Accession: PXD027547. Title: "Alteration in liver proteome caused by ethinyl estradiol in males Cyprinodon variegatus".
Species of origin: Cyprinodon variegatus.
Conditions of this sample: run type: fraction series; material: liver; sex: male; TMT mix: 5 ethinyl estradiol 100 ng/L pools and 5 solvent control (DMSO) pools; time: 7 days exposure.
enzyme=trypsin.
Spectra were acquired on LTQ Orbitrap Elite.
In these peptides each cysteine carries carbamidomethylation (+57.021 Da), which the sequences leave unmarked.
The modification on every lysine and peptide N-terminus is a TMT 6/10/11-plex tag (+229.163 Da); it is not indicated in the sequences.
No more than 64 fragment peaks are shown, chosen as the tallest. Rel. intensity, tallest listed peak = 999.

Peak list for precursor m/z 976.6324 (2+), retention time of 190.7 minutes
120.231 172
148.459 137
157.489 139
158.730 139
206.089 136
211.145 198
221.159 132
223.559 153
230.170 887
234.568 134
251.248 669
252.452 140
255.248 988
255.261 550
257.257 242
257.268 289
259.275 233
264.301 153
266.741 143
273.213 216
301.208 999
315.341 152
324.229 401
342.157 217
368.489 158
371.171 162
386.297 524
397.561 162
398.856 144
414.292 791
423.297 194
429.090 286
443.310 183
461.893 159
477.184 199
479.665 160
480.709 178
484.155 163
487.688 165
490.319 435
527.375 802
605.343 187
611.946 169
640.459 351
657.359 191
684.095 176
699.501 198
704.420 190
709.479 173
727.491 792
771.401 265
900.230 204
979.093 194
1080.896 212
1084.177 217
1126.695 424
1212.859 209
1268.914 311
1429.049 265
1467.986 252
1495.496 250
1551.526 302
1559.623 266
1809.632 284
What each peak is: 490.319 = y2 | 605.343 = y3 | 704.420 = y4 | 1126.695 = y8 | 301.208 = b1 | 414.292 = b2 | 527.375 = b3 | 640.459 = b4 | 727.491 = b5 | 709.479 = b5-H2O | 273.213 = a1 | 386.297 = a2 | 699.501 = a5 | 324.229 = internal-PLL | 423.297 = internal-VPLL | 230.170 = tag ion
Ranked matches: {"AILLSVPLLVVDNK": "99%"}
Chemical formula: C86[13C]8H164N18[15N]2O23 | Precursor mass error: +0.8 ppm | Intensity explained: 41% | Taxon: Cyprinodon variegatus | Stretches of unproven order: P7-V10, N13-K14